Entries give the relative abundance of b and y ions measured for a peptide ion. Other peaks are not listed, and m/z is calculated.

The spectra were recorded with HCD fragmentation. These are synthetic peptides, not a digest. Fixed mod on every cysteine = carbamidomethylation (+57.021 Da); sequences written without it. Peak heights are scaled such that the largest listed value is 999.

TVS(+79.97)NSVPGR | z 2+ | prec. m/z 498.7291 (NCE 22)
175.119 | 30 <y1>
201.123 | 410 <b2>
232.140 | 20 <y2>
329.193 | 999 <y3>
368.122 | 60 <b3>
398.671 | 30 <y7(2+)>
428.262 | 130 <y4>
448.205 | 20 <y8(2+)>
482.165 | 30 <b4>
515.294 | 120 <y5>
569.197 | 50 <b5>
629.337 | 100 <y6>
668.265 | 40 <b6>
796.335 | 759 <y7>

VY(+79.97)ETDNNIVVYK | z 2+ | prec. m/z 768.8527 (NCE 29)
147.113 | 509 <y1>
310.176 | 729 <y2>
343.105 | 999 <b2>
409.245 | 519 <y3>
472.148 | 480 <b3>
508.313 | 410 <y4>
573.196 | 130 <b4>
621.397 | 80 <y5>
688.223 | 80 <b5>
735.440 | 80 <y6>
802.266 | 60 <b6>
849.483 | 210 <y7>
916.308 | 210 <b7>
964.510 | 350 <y8>
1029.392 | 180 <b8>
1065.557 | 629 <y9>
1128.461 | 150 <b9>
1194.600 | 729 <y10>
1390.593 | 160 <b11>
1437.630 | 280 <y11>

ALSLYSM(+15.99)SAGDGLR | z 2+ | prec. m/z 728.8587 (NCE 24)
175.119 | 60 <y1>
185.128 | 180 <b2>
272.160 | 290 <b3>
288.203 | 20 <y2>
345.224 | 140 <y3>
385.245 | 130 <b4>
455.208 | 30 <y9(2+)>
460.251 | 50 <y4>
517.273 | 230 <y5>
536.740 | 210 <y10(2+)>
548.308 | 110 <b5>
588.310 | 130 <y6>
593.282 | 190 <y11(2+)>
635.340 | 40 <b6>
636.798 | 350 <y12(2+)>
675.342 | 300 <y7>
693.340 | 50 <y13(2+)>
782.375 | 20 <b7>
822.377 | 220 <y8>
869.407 | 20 <b8>
909.409 | 999 <y9>
940.444 | 30 <b9>
1072.473 | 849 <y10>
1112.493 | 30 <b11>
1185.557 | 120 <y11>
1272.589 | 220 <y12>

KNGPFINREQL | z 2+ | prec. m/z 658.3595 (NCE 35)
132.102 | 40 <y1>
243.145 | 229 <b2>
260.160 | 27 <y2>
300.167 | 94 <b3>
389.203 | 13 <y3>
508.780 | 94 <y8(2+)>
528.783 | 67 <b9(2+)>
537.291 | 54 <y9(2+)>
544.288 | 27 <b5>
545.304 | 121 <y4>
592.812 | 94 <b10(2+)>
594.312 | 13 <y10(2+)>
657.372 | 40 <b6>
659.347 | 526 <y5>
771.415 | 13 <b7>
772.431 | 337 <y6>
919.500 | 216 <y7>
927.516 | 13 <b8>
1016.552 | 459 <y8>
1056.558 | 108 <b9>
1073.574 | 999 <y9>
1187.617 | 769 <y10>

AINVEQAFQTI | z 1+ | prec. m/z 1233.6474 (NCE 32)
132.102 | 30 <y1>
185.128 | 140 <b2>
233.150 | 30 <y2>
299.171 | 999 <b3>
361.208 | 80 <y3>
398.240 | 470 <b4>
508.277 | 40 <y4>
527.282 | 360 <b5>
655.341 | 280 <b6>
707.372 | 50 <y6>
726.378 | 729 <b7>
873.446 | 210 <b8>
1001.505 | 50 <b9>
1102.553 | 40 <b10>

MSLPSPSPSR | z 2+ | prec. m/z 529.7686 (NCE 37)
175.119 | 150 <y1>
219.080 | 210 <b2>
272.148 | 160 <y5(2+)>
332.164 | 40 <b3>
359.204 | 90 <y3>
364.190 | 90 <y7(2+)>
446.236 | 50 <y4>
543.289 | 480 <y5>
630.321 | 230 <y6>
727.373 | 999 <y7>

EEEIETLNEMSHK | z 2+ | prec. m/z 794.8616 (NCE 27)
147.113 | 50 <y1>
259.092 | 240 <b2>
284.172 | 90 <y2>
371.204 | 140 <y3>
388.135 | 490 <b3>
480.234 | 30 <y8(2+)>
501.219 | 130 <b4>
502.244 | 110 <y4>
544.756 | 50 <y9(2+)>
601.298 | 160 <y10(2+)>
630.262 | 70 <b5>
631.287 | 100 <y5>
665.819 | 220 <y11(2+)>
730.340 | 50 <y12(2+)>
731.309 | 50 <b6>
745.330 | 390 <y6>
844.393 | 20 <b7>
858.414 | 300 <y7>
959.461 | 699 <y8>
1087.479 | 30 <b9>
1088.504 | 999 <y9>
1201.588 | 340 <y10>
1330.631 | 140 <y11>
1442.610 | 30 <b12>

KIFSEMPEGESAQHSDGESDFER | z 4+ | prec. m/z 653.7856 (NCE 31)
175.119 | 200 <y1>
226.119 | 70 <y3(2+)>
242.186 | 40 <b2>
304.162 | 50 <y2>
389.255 | 70 <b3>
451.230 | 410 <y3>
510.247 | 30 <b9(2+)>
566.257 | 100 <y4>
589.739 | 360 <y10(2+)>
605.329 | 769 <b5>
626.258 | 769 <y17(3+)>
669.938 | 30 <y18(3+)>
689.287 | 100 <y12(2+)>
732.803 | 579 <y13(2+)>
736.370 | 979 <b6>
782.332 | 40 <y6>
797.324 | 110 <y14(2+)>
813.341 | 40 <b22(3+)>
825.835 | 999 <y15(2+)>
833.423 | 30 <b7>
839.353 | 320 <y7>
890.356 | 370 <y16(2+)>
938.883 | 609 <y17(2+)>
954.380 | 190 <y8>
962.465 | 80 <b8>
1019.487 | 60 <b9>
1041.412 | 440 <y9>
1178.471 | 240 <y10>
1306.529 | 60 <y11>
1464.599 | 30 <y13>

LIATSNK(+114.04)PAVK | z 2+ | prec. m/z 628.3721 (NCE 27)
147.113 | 90 <y1>
227.175 | 490 <b2>
246.181 | 30 <y2>
298.213 | 150 <b3>
317.218 | 10 <y3>
385.730 | 10 <y6(2+)>
399.260 | 50 <b4>
414.271 | 300 <y4>
429.246 | 80 <y7(2+)>
479.769 | 130 <y8(2+)>
515.288 | 390 <y9(2+)>
571.830 | 110 <y10(2+)>
656.409 | 90 <y5>
770.452 | 140 <y6>
842.473 | 60 <b7>
857.484 | 350 <y7>
958.532 | 420 <y8>
1029.569 | 999 <y9>
1109.631 | 40 <b10>
1142.653 | 20 <y10>

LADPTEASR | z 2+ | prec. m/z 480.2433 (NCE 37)
175.119 | 80 <y1>
185.128 | 190 <b2>
262.151 | 40 <y2>
300.155 | 70 <b3>
330.669 | 130 <y6(2+)>
333.188 | 160 <y3>
462.231 | 150 <y4>
563.278 | 250 <y5>
660.331 | 999 <y6>
775.358 | 140 <y7>
846.395 | 90 <y8>

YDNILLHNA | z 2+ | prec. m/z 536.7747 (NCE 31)
204.098 | 135 <y2>
279.098 | 584 <b2>
341.157 | 999 <y3>
393.140 | 471 <b3>
454.241 | 326 <y4>
567.325 | 584 <y5>
680.409 | 112 <y6>
794.452 | 337 <y7>
909.479 | 337 <y8>

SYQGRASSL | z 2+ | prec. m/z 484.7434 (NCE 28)
132.102 | 75 <y1>
219.134 | 118 <y2>
251.103 | 193 <b2>
359.696 | 107 <y7(2+)>
379.161 | 43 <b3>
441.227 | 64 <y8(2+)>
533.304 | 21 <y5>
590.326 | 526 <y6>
592.284 | 21 <b5>
663.321 | 21 <b6>
718.384 | 999 <y7>
750.353 | 97 <b7>
837.385 | 86 <b8>
881.448 | 21 <y8>